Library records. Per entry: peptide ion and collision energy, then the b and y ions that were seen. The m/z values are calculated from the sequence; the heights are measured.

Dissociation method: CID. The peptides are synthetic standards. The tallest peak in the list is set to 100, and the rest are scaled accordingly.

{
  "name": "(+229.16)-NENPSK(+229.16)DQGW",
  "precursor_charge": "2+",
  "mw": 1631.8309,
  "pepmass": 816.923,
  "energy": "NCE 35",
  "mz": [344.213,473.256,564.824,587.299,622.338,684.351,686.367,714.878,771.383,862.462,949.494,1046.547,1160.590,1243.668,1289.632],
  "intensity": [5,14,8,15,100,1,18,18,4,2,2,22,11,2,3],
  "label": ["b1","b2","b6^2+","b3","b7^2+","b4","b8^2+","b9^2+","b5","y5","y6","y7","y8","b7","y9"]
}

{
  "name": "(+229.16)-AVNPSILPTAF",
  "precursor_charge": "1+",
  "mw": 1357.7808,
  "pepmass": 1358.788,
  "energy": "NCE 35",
  "mz": [400.276,435.224,514.319,548.308,611.371,698.403,811.488,845.477,924.572,959.520,1021.624,1122.672,1193.709],
  "intensity": [3,2,15,1,3,17,53,6,100,2,2,8,23],
  "label": ["b2","y4","b3","y5","b4","b5","b6","y8","b7","y9","b8","b9","b10"]
}

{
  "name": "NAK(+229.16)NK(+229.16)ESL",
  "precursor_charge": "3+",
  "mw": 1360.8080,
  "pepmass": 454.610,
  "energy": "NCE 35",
  "mz": [132.102,186.087,219.134,272.176,329.198,348.177,353.221,410.242,507.827,543.345,572.348,588.871,615.864,624.390,705.434,819.477],
  "intensity": [2,7,20,8,6,8,3,9,44,14,100,50,7,5,5,7],
  "label": ["y1","b2","y2","b3^2+","b4^2+","y3","y4^2+","y5^2+","b5^2+","b3","b6^2+","y6^2+","b7^2+","y7^2+","y4","y5"]
}

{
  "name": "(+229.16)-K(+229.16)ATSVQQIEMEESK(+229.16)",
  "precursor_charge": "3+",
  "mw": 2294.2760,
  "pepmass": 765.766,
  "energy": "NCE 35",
  "mz": [329.736,376.276,380.260,423.776,463.308,473.310,537.340,587.428,592.350,601.369,657.911,658.465,721.393,722.432,725.376,787.952,846.545,852.433,854.935,916.995,945.613,960.511,981.476,1073.672,1094.560,1201.730,1222.619,1314.815,1350.677,1443.857],
  "intensity": [2,11,3,8,31,9,26,19,38,92,49,40,41,89,1,37,4,100,4,50,11,18,49,11,17,5,5,3,2,1],
  "label": ["b2^2+","y1","b3^2+","b4^2+","y2","b5^2+","b6^2+","b1","y3","b7^2+","b8^2+","b2","y4","b9^2+","y10^2+","b10^2+","b4","y5","y13^2+","b12^2+","b5","b13^2+","y6","b6","y7","b7","y8","b8","y9","b9"]
}

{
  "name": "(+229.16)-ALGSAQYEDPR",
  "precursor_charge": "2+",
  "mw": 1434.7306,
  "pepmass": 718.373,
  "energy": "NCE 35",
  "mz": [272.172,757.441,1022.454,1049.547,1164.573],
  "intensity": [42,1,1,2,100],
  "label": ["y2","b6","y9","b8","b9"]
}

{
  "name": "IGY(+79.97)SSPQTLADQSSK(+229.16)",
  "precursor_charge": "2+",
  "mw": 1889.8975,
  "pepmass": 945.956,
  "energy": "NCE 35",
  "mz": [376.276,414.142,463.308,501.174,539.801,550.340,588.207,603.830,652.356,678.398,685.259,695.872,739.388,793.425,813.318,860.903,864.462,889.414,914.366,977.547,1027.450,1078.594,1098.487,1206.653,1213.514,1303.706,1341.572,1390.738,1428.604,1477.770,1515.636],
  "intensity": [16,15,8,5,2,15,8,2,14,35,18,6,2,37,9,11,83,20,100,25,14,24,7,4,14,52,6,9,4,7,5],
  "label": ["y1","b3","y2","b4","y8^2+","y3","b5","y9^2+","y10^2+","y4","b6","y11^2+","y12^2+","y5","b7","y13^2+","y6","y14^2+","b8","y7","b9","y8","b10","y9","b11","y10","b12","y11","b13","y12","b14"]
}

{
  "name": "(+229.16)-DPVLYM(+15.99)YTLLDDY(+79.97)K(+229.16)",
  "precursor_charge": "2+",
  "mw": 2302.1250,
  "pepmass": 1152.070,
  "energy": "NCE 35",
  "mz": [345.197,376.276,442.250,541.318,619.305,654.402,670.323,734.332,743.841,817.466,825.372,849.359,881.914,931.448,962.443,964.501,979.975,1075.527,1127.564,1176.575,1228.612,1339.638,1341.696,1454.780,1486.674,1569.807,1649.737,1684.834,1762.821,1861.890,1927.864,1958.942],
  "intensity": [42,22,7,33,91,53,1,100,3,54,2,60,7,7,55,31,22,51,42,34,18,37,33,33,32,45,30,45,25,9,5,57],
  "label": ["b1","y1","b2","b3","y2","b4","y8^2+","y3","y9^2+","b5","y10^2+","y4","y11^2+","y12^2+","y5","b6","y13^2+","y6","b7","y7","b8","y8","b9","b10","y9","b11","y10","b12","y11","y12","b13","y13"]
}

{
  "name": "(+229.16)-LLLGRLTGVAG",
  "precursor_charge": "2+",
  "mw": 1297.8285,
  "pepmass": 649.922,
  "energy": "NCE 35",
  "mz": [343.254,391.776,448.318,456.338,498.842,517.298,527.353,569.422,576.887,612.406,626.444,673.399,730.421,782.545,843.505,895.629,956.589,996.677,1053.698,1152.767],
  "intensity": [41,19,3,29,9,1,34,25,100,89,7,2,31,3,44,2,73,3,3,7],
  "label": ["b1","b5^2+","b6^2+","b2","b7^2+","y6","b8^2+","b3","b9^2+","b10^2+","b4","y7","y8","b5","y9","b6","y10","b7","b8","b9"]
}

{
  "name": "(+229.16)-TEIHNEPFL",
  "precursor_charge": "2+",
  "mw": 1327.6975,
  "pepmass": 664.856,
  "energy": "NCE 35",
  "mz": [279.170,355.705,376.223,412.727,460.260,477.248,505.266,525.775,573.345,599.309,619.309,710.403,756.367,824.446,869.452,953.489],
  "intensity": [9,6,40,16,12,41,3,28,15,42,3,24,5,16,4,100],
  "label": ["y2","b4^2+","y3","b5^2+","b2","b6^2+","y4","b7^2+","b3","b8^2+","y5","b4","y6","b5","y7","b6"]
}

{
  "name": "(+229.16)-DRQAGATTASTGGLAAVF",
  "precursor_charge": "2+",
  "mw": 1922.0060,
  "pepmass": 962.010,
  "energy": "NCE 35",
  "mz": [345.197,551.296,629.357,645.336,673.847,700.394,702.357,757.415,758.899,789.915,794.418,822.436,828.453,829.937,879.471,893.473,929.500,1030.548,1101.585,1188.617,1289.665,1346.686,1403.708,1516.792,1578.823,1587.829,1658.866],
  "intensity": [5,1,2,1,3,3,15,2,28,2,62,2,3,100,58,1,23,1,4,2,2,2,1,2,3,1,1],
  "label": ["b1","b9^2+","b3","b11^2+","b12^2+","b4","b13^2+","b5","b14^2+","y17^2+","b15^2+","y9","b6","b16^2+","b17^2+","y10","b7","b8","b9","b10","b11","b12","b13","b14","y17","b15","b16"]
}

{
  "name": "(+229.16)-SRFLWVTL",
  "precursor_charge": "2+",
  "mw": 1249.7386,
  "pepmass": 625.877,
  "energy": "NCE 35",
  "mz": [233.150,317.202,332.218,367.232,460.271,467.779,473.303,509.805,518.297,560.329,733.456,919.535,934.551,1018.604,1119.651],
  "intensity": [17,1,2,7,41,76,5,100,5,91,10,23,17,39,5],
  "label": ["y2","b1","y3","b4^2+","b5^2+","y7^2+","b2","b6^2+","y4","b7^2+","b4","b5","y7","b6","b7"]
}

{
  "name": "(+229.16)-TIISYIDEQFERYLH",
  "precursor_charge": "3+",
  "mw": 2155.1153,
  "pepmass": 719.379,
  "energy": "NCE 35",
  "mz": [269.161,294.666,432.224,444.302,496.751,557.386,561.272,588.325,618.786,644.418,675.328,807.481,862.956,864.436,920.565,944.488,992.495,1001.030,1035.592,1121.537,1164.635,1236.564,1292.694,1568.805],
  "intensity": [1,3,4,3,3,7,14,7,4,9,6,13,26,13,10,35,12,100,16,3,4,4,1,1],
  "label": ["y2","y4^2+","y3","b2","y7^2+","b3","y8^2+","y4","y9^2+","b4","y10^2+","b5","b12^2+","y6","b6","b13^2+","y7","b14^2+","b7","y8","b8","y9","b9","b11"]
}